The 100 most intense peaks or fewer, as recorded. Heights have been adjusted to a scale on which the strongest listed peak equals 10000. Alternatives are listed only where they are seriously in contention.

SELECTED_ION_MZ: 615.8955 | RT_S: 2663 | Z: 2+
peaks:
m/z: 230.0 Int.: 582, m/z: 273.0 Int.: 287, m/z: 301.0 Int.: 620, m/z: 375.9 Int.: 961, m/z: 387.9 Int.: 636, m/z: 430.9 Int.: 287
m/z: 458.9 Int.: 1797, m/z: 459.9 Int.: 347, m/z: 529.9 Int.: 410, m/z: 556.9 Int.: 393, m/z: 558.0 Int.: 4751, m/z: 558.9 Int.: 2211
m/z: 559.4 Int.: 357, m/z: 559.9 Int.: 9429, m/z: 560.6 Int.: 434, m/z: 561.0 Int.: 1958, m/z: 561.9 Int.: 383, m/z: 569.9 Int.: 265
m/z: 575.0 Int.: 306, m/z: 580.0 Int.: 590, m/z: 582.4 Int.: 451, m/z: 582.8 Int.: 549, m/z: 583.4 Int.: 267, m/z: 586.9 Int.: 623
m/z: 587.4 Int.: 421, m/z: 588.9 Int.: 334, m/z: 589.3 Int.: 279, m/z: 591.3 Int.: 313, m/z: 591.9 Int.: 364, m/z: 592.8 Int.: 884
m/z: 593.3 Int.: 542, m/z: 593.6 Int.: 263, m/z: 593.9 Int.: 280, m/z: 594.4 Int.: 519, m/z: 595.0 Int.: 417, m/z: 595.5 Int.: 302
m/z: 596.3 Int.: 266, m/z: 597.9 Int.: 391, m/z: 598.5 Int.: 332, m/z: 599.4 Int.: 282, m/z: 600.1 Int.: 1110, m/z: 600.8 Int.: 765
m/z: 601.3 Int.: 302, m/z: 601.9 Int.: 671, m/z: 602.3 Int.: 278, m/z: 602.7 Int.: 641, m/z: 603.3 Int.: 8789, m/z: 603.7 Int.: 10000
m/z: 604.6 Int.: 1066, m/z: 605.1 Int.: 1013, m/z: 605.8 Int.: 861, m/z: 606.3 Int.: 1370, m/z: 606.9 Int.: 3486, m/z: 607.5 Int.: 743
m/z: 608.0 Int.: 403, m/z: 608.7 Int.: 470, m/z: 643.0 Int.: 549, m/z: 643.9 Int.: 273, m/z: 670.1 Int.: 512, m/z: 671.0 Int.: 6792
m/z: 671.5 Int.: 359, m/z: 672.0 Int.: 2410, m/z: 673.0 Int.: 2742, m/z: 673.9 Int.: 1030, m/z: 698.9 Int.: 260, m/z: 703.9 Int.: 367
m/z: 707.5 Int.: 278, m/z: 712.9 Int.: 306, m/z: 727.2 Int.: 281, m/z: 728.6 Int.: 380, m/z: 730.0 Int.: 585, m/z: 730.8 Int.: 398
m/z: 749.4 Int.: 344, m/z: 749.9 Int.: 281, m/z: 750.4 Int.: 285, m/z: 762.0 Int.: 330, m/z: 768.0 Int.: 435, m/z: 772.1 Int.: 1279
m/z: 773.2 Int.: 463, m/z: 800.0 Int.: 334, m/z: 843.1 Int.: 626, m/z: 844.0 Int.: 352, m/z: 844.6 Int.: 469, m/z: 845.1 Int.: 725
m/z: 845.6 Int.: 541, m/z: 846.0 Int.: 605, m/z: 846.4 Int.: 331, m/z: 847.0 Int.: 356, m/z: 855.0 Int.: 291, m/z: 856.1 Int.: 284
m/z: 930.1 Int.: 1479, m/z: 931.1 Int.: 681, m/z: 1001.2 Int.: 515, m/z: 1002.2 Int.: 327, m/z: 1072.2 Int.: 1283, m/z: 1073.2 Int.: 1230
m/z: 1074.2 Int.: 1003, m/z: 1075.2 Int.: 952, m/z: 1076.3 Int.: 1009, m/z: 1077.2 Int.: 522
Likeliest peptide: (tmt)-ASAVIPSK(tmt) (prob. 95%)
Modified residues: a TMT 6/10/11-plex tag on the N-terminus and a TMT 6/10/11-plex tag on K8
Calculated mass: 1229.7749 Da
Matched intensity: 40%
Bonds covered: 7 of 7
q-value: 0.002
Protein's organism: Homo sapiens
Annotated peaks:
301.0  b1+
375.9  y1+
387.9  b2+
430.9  a3+
458.9  b3+
459.9  b3+ isotope
558.0  b4+
558.9  b4+ isotope
559.9  y3+
606.9  parent-H2O++
671.0  b5+
673.0  y4+
673.9  y4+ isotope
768.0  b6+
772.1  y5+
773.2  y5+ isotope
843.1  y6+
844.0  y6+ isotope
855.0  b7+
930.1  y7+
931.1  y7+ isotope

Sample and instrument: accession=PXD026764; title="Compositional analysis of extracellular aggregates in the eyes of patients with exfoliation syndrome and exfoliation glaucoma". Sample: Homo sapiens. Sample details: material: lens capsule; fraction: 29% acetonitrile elution step. The peptides come from proteins digested with trypsin. For these measurements the instrument was Orbitrap Fusion and fragmentation was done by CID. Expect fragment mass errors of up to 0.5 m/z.